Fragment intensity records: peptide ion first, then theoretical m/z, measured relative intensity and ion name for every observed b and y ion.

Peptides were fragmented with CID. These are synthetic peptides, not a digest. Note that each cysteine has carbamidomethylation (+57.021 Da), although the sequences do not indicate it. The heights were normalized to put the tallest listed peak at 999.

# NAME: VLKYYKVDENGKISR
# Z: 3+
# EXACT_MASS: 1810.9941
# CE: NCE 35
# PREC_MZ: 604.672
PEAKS
175.1190[8] <y1>
213.1598[20] <b2>
252.1686[4] <y4²⁺>
262.1510[27] <y2>
280.6794[18] <y5²⁺>
337.7008[54] <y6²⁺>
341.2547[23] <b3>
375.2350[73] <y3>
398.2418[4] <b6²⁺>
402.2221[110] <y7²⁺>
447.7760[8] <b7²⁺>
459.7356[34] <y8²⁺>
503.3300[29] <y4>
504.3181[101] <b4>
505.2895[45] <b8²⁺>
509.2698[74] <y9²⁺>
560.3515[103] <y5>
573.3173[126] <y10²⁺>
626.8323[9] <b10²⁺>
654.8489[295] <y11²⁺>
655.3430[132] <b11²⁺>
667.3813[30] <b5>
674.3944[58] <y6>
719.3904[19] <b12²⁺>
736.3806[688] <y12²⁺>
775.9325[11] <b13²⁺>
795.4763[26] <b6>
800.4281[999] <y13²⁺>
803.4370[73] <y7>
819.4485[17] <b14²⁺>
856.9702[77] <y14²⁺>
894.5447[16] <b7>
918.4639[77] <y8>
1009.5717[73] <b8>
1017.5323[66] <y9>
1138.6143[21] <b9>
1145.6273[12] <y10>
//

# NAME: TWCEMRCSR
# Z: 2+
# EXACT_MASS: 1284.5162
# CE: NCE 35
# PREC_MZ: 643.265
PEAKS
262.1510[229] <y2>
288.1343[814] <b2>
289.6450[85] <y4²⁺>
355.1653[999] <y5²⁺>
419.6866[195] <y6²⁺>
422.1816[567] <y3>
448.1649[228] <b3>
499.7019[458] <y7²⁺>
512.6935[249] <b7²⁺>
556.2095[51] <b8²⁺>
577.2075[281] <b4>
578.2827[261] <y4>
592.7415[478] <y8²⁺>
708.2480[100] <b5>
709.3232[472] <y5>
838.3658[162] <y6>
864.3491[308] <b6>
998.3965[148] <y7>
1024.3798[217] <b7>
1111.4117[375] <b8>
//

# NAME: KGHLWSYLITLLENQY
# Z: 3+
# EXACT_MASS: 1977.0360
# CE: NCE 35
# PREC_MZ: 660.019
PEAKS
186.1237[2] <b2>
310.1397[57] <y2>
323.1826[6] <b3>
355.1927[44] <b6²⁺>
424.1827[104] <y3>
436.2667[66] <b4>
436.7243[66] <b7²⁺>
493.2664[299] <b8²⁺>
549.8083[519] <b9²⁺>
553.2253[224] <y4>
600.3322[738] <b10²⁺>
622.3460[131] <b5>
666.3093[66] <y5>
709.3780[41] <b6>
713.4163[999] <b12²⁺>
777.9376[662] <b13²⁺>
779.3934[333] <y6>
834.9590[234] <b14²⁺>
872.4413[42] <b7>
880.4411[311] <y7>
896.9670[27] <y14²⁺>
925.4778[54] <y15²⁺>
985.5254[103] <b8>
993.5251[37] <y8>
1098.6095[90] <b9>
1106.6093[17] <y9>
1199.6571[22] <b10>
1312.7412[14] <b11>
1356.7046[3] <y11>
1425.8253[6] <b12>
//

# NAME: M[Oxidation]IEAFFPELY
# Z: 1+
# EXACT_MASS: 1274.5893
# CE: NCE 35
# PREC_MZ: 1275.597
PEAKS
390.1693[9] <b3>
424.2078[4] <y3>
461.2065[19] <b4>
521.2606[185] <y4>
608.2748[84] <b5>
668.3290[254] <y5>
755.3433[653] <b6>
815.3974[63] <y6>
852.3961[28] <b7>
886.4345[30] <y7>
981.4387[118] <b8>
1015.4771[38] <y8>
1094.5227[999] <b9>
1128.5612[3] <y9>
//

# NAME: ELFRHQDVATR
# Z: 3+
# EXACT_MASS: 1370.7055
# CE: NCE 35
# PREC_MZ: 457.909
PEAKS
174.1055[1] <y3²⁺>
175.1190[40] <y1>
223.6397[10] <y4²⁺>
243.1339[18] <b2>
276.1666[43] <y2>
281.1532[3] <y5²⁺>
345.1825[84] <y6²⁺>
347.2037[204] <y3>
390.2024[5] <b3>
406.2141[65] <b6²⁺>
413.7119[96] <y7²⁺>
446.2722[999] <y4>
463.7276[50] <b7²⁺>
491.7625[102] <y8²⁺>
513.2618[38] <b8²⁺>
546.3035[13] <b4>
548.7803[14] <b9²⁺>
561.2991[248] <y5>
565.2967[445] <y9²⁺>
599.3042[19] <b10²⁺>
621.8387[32] <y10²⁺>
683.3624[49] <b5>
689.3577[67] <y6>
811.4210[7] <b6>
826.4166[5] <y7>
926.4479[1] <b7>
982.5177[1] <y8>
1025.5164[1] <b8>
//

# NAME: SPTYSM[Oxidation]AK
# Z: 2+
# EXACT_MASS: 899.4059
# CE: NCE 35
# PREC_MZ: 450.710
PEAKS
147.1128[56] <y1>
185.0921[433] <b2>
218.1499[48] <y2>
286.1397[110] <b3>
308.1440[15] <y5²⁺>
358.6678[688] <y6²⁺>
365.1853[38] <y3>
407.1942[999] <y7²⁺>
536.2351[21] <b5>
615.2807[487] <y5>
683.2705[50] <b6>
716.3284[702] <y6>
754.3076[107] <b7>
813.3811[28] <y7>
//

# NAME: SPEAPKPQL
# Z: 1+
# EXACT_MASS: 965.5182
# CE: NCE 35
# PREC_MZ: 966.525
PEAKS
314.1347[27] <b3>
357.2133[587] <y3>
385.1718[105] <b4>
482.2245[93] <b5>
485.3082[250] <y4>
582.3610[999] <y5>
610.3195[471] <b6>
653.3981[828] <y6>
707.3723[47] <b7>
782.4407[237] <y7>
835.4308[291] <b8>
879.4935[46] <y8>
//

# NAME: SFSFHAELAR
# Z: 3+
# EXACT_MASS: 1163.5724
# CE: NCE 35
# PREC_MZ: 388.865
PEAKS
175.1190[1] <y1>
180.1237[1] <y3²⁺>
235.1077[121] <b2>
246.1561[3] <y2>
280.1635[5] <y5²⁺>
303.6372[2] <b5²⁺>
322.1397[7] <b3>
339.1557[2] <b6²⁺>
348.6930[27] <y6²⁺>
359.2401[6] <y3>
403.6770[1] <b7²⁺>
422.2272[22] <y7²⁺>
460.2191[1] <b8²⁺>
465.7432[999] <y8²⁺>
469.2082[1] <b4>
488.2827[5] <y4>
495.7376[1] <b9²⁺>
539.2775[20] <y9²⁺>
559.3198[9] <y5>
606.2671[1] <b5>
696.3787[2] <y6>
806.3468[1] <b7>
919.4308[1] <b8>
//

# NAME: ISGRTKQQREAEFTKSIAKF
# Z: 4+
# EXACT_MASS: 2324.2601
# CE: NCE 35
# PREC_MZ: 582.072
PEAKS
166.0863[18] <y1>
183.1128[1] <y3²⁺>
201.1234[11] <b2>
215.1344[1] <b6³⁺>
231.8147[1] <y6³⁺>
257.8206[4] <b7³⁺>
258.1448[4] <b3>
258.1505[4] <b5²⁺>
283.1708[3] <y5²⁺>
294.1812[20] <y2>
300.5068[2] <b8³⁺>
322.1979[2] <b6²⁺>
347.2183[10] <y6²⁺>
357.5342[3] <y9³⁺>
365.2183[21] <y3>
381.2133[8] <y10³⁺>
386.2272[5] <b7²⁺>
397.7422[15] <y7²⁺>
414.2459[7] <b4>
419.2337[7] <b11³⁺>
424.2274[4] <y11³⁺>
450.2565[5] <b8²⁺>
462.2479[15] <b12³⁺>
471.2764[60] <y8²⁺>
476.2611[12] <y12³⁺>
478.3024[22] <y4>
511.2707[36] <b13³⁺>
515.2936[26] <b5>
528.3071[34] <b9²⁺>
544.9532[15] <b14³⁺>
561.6335[45] <y14³⁺>
565.3344[139] <y5>
587.6516[16] <b15³⁺>
592.8284[23] <b10²⁺>
616.6623[55] <b16³⁺>
628.3469[31] <b11²⁺>
635.8375[8] <y11²⁺>
638.0144[12] <y16³⁺>
643.3886[23] <b6>
654.3569[57] <b17³⁺>
678.0360[172] <b18³⁺>
690.0481[6] <y17³⁺>
692.8682[135] <b12²⁺>
693.4294[146] <y6>
709.0553[46] <y18³⁺>
713.8881[9] <y12²⁺>
720.7343[999] <b19³⁺>
738.0659[147] <y19³⁺>
766.4024[112] <b13²⁺>
771.4471[9] <b7>
777.9174[78] <y13²⁺>
794.4771[17] <y7>
816.9263[94] <b14²⁺>
841.9467[4] <y14²⁺>
880.9738[66] <b15²⁺>
899.5057[4] <b8>
924.4897[7] <b16²⁺>
941.5455[3] <y8>
956.5180[2] <y16²⁺>
981.0318[37] <b17²⁺>
1016.5504[71] <b18²⁺>
1034.5685[2] <y17²⁺>
1055.6068[1] <b9>
1141.6252[1] <y10>
1554.8275[1] <y13>
1632.8452[1] <b14>
//